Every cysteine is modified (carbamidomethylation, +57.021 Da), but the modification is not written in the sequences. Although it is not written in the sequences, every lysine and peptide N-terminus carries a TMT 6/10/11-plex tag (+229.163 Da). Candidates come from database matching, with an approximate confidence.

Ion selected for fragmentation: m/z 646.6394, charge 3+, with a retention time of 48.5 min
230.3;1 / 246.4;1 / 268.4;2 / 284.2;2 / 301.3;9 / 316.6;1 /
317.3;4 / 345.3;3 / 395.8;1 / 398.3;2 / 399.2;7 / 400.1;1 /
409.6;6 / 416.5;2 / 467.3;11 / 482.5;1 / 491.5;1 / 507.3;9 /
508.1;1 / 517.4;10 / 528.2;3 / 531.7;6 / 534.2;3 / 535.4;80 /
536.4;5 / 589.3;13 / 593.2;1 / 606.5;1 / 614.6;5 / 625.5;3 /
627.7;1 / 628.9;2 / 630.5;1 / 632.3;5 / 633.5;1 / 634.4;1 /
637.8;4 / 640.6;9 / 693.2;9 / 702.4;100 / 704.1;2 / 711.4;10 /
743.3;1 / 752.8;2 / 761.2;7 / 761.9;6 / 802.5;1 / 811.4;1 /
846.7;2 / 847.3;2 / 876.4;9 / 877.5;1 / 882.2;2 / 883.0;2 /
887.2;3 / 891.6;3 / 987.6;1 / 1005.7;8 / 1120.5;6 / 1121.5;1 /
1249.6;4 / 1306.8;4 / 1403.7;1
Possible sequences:
- APHPGEDEDEDTVAAR (99%)
PTMs: only the fixed ones
Molecular formula: C77[13C]4H125N22[15N]O32
Monoisotopic mass: 1936.8966 Da
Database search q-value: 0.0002
Protein: RNA polymerase II-associated protein 1 (PAPYR_1749, A0ABQ8UR95)
Taxon: Paratrimastix pyriformis
Precursor neutral mass: 1936.896 Da
Order taken from the database: P2-H3, P4-G5, E10-D11, T12-V13, A14-R16
Peaks accounted for:
* 317.3 = y3+ +AAR
* 517.4 = y5+ +TV
* 876.4 = y8+ +DED
* 1005.7 = y9+ +E
* 1120.5 = y10+ +D
* 1249.6 = y11+ +E
* 625.5 = y11++
* 702.4 = y13++ +PG
* 301.3 = b1+ +A
* 535.4 = b3+ +PH
* 345.3 = b5++ +PG
* 467.3 = b7++ +ED
* 531.7 = b8++ +E
* 589.3 = b9++ +D
* 711.4 = b11++ +ED
* 399.2 = y4-NH3+
* 693.2 = y13-H2O++
* 752.8 = b12-H2O++
* 507.3 = a3+
* 640.6 = precursor-H2O+++
* 400.1 = y4-NH3+ 13C
* 536.4 = b3+ 13C
* 877.5 = y8+ 13C
* 1121.5 = y10+ 13C

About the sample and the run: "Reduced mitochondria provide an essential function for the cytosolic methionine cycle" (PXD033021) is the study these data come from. The sample is from Paratrimastix pyriformis. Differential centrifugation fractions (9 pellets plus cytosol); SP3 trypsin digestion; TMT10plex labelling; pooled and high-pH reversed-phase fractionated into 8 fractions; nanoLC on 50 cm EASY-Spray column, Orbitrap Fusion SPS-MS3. Sample conditions: material: cells; tmt channels: differential centrifugation subcellular fractions (LOPIT). Proteins were subjected to digestion with trypsin. How were the spectra acquired? On Orbitrap Fusion, using CID. MS2 resolution: low (0.5 m/z tolerance).